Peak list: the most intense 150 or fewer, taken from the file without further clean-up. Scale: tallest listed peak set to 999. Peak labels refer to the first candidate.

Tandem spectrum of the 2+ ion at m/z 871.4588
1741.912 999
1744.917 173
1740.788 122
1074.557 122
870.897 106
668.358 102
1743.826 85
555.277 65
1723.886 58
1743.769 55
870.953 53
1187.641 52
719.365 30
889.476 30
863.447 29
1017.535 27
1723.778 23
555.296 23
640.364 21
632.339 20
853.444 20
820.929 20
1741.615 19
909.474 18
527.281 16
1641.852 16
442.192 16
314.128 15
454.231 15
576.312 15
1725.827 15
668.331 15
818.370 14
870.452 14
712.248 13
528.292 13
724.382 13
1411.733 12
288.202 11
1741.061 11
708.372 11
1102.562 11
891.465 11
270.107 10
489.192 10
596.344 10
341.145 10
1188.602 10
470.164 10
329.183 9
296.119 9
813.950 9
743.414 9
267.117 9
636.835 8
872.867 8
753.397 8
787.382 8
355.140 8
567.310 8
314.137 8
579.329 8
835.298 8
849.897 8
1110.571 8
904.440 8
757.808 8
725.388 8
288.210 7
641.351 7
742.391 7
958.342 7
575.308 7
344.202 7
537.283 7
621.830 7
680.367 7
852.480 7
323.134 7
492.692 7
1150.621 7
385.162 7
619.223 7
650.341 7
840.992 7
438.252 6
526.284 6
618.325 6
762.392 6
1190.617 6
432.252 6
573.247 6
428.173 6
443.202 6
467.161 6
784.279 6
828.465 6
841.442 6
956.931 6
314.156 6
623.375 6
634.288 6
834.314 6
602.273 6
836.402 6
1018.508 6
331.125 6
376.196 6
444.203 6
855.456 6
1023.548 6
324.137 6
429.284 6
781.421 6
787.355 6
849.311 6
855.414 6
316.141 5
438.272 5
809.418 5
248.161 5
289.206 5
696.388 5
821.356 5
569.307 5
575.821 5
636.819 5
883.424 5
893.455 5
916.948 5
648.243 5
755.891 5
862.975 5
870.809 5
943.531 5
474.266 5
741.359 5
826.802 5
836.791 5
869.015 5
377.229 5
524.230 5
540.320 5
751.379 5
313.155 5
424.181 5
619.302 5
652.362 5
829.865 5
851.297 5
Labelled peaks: y(2)+ +LR = 288.20; y(4)+ +AD = 474.27; y(5)+ +T = 575.31; y(6)+ +G = 632.34; y(7)+ +S = 719.37; y(9)+ +GL = 889.48; y(10)+ +Q = 1017.54; y(11)+ +G = 1074.56; y(12)+ +I = 1187.64; y(17)++ = 820.93; b(3)+ +TPD = 314.14; b(5)+ +AG = 442.19; b(6)+ +L = 555.28; b(7)+ +I = 668.36; b(9)+ +GQ = 853.44; b(11)+ +GL = 1023.55; b(12)+ +S = 1110.57; y(15)-NH3+ = 1411.73; b(3)-H2O+ = 296.12; b(5)-H2O+ = 424.18; b(7)-H2O+ = 650.34; b(9)-NH3+ = 836.40; a(6)+ = 527.28; a(7)+ = 640.36; precursor+ = 1741.91; int. PDAG = 341.15; int. PDAGL = 454.23; int. PDAGLI = 567.31; y(2)+ M+1 = 289.21
Candidate peptides: {"TPDAGLIGQGLSGTADLR": 0.99}
Modified residues: none
Elemental formula: C73H124N22O27
Calculated monoisotopic mass: 1740.9006 Da
Share of listed intensity explained: 52%
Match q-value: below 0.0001
Species: Caulobacter vibrioides
Observed mass: 1740.903 Da
Order not fixed by the main ion series: P2-D3, A4-G5, G10-L11, A15-D16, L17-R18

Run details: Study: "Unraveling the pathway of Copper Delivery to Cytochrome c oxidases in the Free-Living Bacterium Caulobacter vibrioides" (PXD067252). The sample was sourced from Caulobacter vibrioides NA1000. Experimental condition: strain: NA1000; material: whole cells. Proteins were digested with trypsin. The instrument in this experiment was timsTOF Pro.